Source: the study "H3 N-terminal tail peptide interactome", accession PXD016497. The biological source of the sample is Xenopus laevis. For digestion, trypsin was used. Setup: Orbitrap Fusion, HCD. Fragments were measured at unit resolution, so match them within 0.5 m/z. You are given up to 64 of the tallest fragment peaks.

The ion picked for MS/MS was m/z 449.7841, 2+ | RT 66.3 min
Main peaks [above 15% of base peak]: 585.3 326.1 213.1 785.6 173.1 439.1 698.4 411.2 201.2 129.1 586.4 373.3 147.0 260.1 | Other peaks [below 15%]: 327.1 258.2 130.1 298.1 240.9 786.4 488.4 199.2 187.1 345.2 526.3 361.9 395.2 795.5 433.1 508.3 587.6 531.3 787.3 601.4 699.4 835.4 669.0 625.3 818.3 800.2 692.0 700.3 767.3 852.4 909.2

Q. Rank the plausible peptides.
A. LSIPDIIK (confident)

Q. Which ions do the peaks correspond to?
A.
- 585.3: y5
- 785.6: y7
- 173.1: a2
- 698.4: y6
- 411.2: b4
- 201.2: b2
- 129.1: y1-H2O
- 586.4: y5 13C
- 373.3: y3
- 147.0: y1
- 260.1: y2
- 488.4: y4
- 526.3: b5
- 508.3: b5-H2O
- 699.4: y6 13C

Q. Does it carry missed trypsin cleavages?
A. No, none.

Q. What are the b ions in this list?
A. b2, b4 and b5.

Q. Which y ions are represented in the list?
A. y1, y2, y3, y4, y5, y6 and y7.

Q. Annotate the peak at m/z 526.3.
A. The signal at m/z 526.3 corresponds to b5, namely the first 5 residues (LSIPD), charge 1+.